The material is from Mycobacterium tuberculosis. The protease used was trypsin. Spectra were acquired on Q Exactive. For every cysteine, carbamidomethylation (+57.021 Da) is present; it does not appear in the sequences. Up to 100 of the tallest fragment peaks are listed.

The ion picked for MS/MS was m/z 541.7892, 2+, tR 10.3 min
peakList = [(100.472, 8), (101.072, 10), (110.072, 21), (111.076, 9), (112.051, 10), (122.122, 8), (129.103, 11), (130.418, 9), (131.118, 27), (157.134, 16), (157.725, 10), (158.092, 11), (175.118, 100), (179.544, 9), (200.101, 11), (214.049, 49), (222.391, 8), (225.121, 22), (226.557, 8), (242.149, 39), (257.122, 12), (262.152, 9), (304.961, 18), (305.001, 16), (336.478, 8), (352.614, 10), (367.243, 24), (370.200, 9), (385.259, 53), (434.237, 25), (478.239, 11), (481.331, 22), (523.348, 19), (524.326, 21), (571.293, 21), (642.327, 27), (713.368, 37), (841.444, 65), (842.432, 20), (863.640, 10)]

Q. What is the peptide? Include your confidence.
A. IQQAAHTASR (near certain)

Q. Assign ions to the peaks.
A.
101.072 → immonium Q
110.072 → immonium H
158.092 → y1-NH3
175.118 → y1
225.121 → b2-NH3
242.149 → b2
262.152 → y2
434.237 → y4
571.293 → y5
642.327 → y6
713.368 → y7

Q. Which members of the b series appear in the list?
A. b2.

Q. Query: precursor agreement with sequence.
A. Taking 541.7887 as the calculated m/z, the error equals +0.9 ppm.